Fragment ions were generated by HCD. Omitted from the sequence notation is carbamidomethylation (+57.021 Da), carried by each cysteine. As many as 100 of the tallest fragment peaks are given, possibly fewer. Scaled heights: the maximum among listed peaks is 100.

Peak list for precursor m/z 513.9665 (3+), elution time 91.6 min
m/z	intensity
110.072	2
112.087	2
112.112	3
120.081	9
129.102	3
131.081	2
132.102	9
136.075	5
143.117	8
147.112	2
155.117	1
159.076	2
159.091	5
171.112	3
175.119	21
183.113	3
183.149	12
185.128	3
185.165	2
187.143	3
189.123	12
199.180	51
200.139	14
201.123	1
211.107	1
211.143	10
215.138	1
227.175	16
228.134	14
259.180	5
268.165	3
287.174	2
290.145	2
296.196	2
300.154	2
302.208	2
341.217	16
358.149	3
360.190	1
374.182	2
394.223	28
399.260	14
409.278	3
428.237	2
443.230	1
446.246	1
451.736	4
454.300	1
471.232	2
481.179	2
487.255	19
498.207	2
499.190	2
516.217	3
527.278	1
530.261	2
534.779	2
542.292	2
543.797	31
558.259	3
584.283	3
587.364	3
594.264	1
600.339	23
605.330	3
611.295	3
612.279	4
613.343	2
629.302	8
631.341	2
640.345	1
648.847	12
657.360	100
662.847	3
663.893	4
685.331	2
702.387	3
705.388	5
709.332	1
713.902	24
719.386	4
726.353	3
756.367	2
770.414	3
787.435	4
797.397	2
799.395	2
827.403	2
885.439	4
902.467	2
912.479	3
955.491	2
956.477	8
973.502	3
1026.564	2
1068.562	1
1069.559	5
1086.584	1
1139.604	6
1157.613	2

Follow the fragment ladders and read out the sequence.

The precursor's neutral mass is 1538.878 Da, given m/z 513.9665 and charge 3+.

Stepping through the y ions from the C-terminus, beginning from water plus a proton (19.018):
y1 175.119: +156.101 = R
y2 290.145: +115.026 = D
y3 446.246: +156.101 = R
y(n) 787.435: +341.189 = a gap, not read here
y(n) 902.467: +115.032 = D
y(n) 973.502: +71.035 = A
y(n) 1086.584: +113.082 = L/I
Last y ion to MH+: 453.30 = a gap, not read here

We read the b series from the N-terminus, starting from a proton (1.007):
b2 227.175: +226.168 = a gap consistent with L/I + L/I
b3 341.217: +114.042 = N
b4 454.300: +113.083 = L/I

Reading, N- to C-terminus: [gap 226.168]NLLAD[gap 341.189]RDR (unresolved stretches are given as masses). L = Leu or Ile.

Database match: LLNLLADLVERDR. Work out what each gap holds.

226.168 Da is LL, whose residues add up to 226.168.
341.189 Da is LVE, whose residues add up to 341.195.
The peptide's calculated mass is 1538.878 Da.

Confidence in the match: 99%
Fragment annotation: 112.087 -> R-NH3 immonium, 175.119 -> y(1), 185.128 -> internal LA, 199.180 -> a(2), 200.139 -> internal LN-CO, 227.175 -> b(2), 228.134 -> internal LN, 290.145 -> y(2), 300.154 -> internal LAD, 341.217 -> b(3), 394.223 -> y(6)²⁺, 428.237 -> y(3)-H2O, 446.246 -> y(3), 451.736 -> y(7)²⁺, 454.300 -> b(4), 487.255 -> y(8)²⁺, 543.797 -> y(9)²⁺, 558.259 -> y(4)-NH3, 600.339 -> y(10)²⁺, 648.847 -> y(11)-NH3²⁺, 657.360 -> y(11)²⁺, 705.388 -> y(12)-NH3²⁺, 713.902 -> y(12)²⁺, 770.414 -> y(6)-NH3, 787.435 -> y(6), 885.439 -> y(7)-NH3, 902.467 -> y(7), 955.491 -> y(8)-H2O, 956.477 -> y(8)-NH3, 973.502 -> y(8), 1069.559 -> y(9)-NH3, 1086.584 -> y(9)